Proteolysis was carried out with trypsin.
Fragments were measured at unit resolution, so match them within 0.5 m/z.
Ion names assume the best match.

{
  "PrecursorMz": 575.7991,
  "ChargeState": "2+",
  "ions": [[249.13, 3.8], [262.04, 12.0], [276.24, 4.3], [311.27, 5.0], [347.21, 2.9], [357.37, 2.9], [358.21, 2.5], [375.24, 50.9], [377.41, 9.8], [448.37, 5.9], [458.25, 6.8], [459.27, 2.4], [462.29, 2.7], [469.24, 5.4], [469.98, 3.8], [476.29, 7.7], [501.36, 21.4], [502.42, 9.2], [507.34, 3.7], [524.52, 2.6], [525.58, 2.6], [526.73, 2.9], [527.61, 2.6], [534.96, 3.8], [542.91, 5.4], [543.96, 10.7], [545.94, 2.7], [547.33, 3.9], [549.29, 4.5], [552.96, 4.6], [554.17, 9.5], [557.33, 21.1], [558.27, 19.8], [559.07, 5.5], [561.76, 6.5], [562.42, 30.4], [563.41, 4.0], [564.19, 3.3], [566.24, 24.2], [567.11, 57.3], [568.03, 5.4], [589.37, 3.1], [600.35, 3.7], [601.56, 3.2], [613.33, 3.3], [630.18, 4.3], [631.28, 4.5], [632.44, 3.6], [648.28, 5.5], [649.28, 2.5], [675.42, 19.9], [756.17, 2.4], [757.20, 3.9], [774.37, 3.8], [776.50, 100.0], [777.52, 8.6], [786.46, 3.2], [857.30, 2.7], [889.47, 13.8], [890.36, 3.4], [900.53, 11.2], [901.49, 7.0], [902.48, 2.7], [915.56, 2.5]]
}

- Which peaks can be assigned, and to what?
  - y(2) +TR, 276.24
- y(3) +T, 377.41
- y(5) +NA, 562.42
- y(6) +I, 675.42
- y(7) +T, 776.50
- y(8) +I, 889.47
- b(2) +M(ox)N, 262.04
- b(3) +I, 375.24
- b(4) +T, 476.29
- b(5) +I, 589.37
- b(7) +NA, 774.37
- b(3)-H2O, 357.37
- b(4)-H2O, 458.25
- a(3), 347.21
- prec-H2O++, 567.11
- y(5) isotope, 563.41
- y(7) isotope, 777.52
- y(8) isotope, 890.36

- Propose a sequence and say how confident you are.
  M(ox)NITINATTR (confidence 99%)

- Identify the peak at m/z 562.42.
  The identity of the m/z 562.42 peak is y(5): the last 5 residues (NATTR), charge 1+.

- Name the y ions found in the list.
  y2, y3, y5, y6, y7 and y8.

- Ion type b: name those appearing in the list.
  b2, b3, b4, b5 and b7.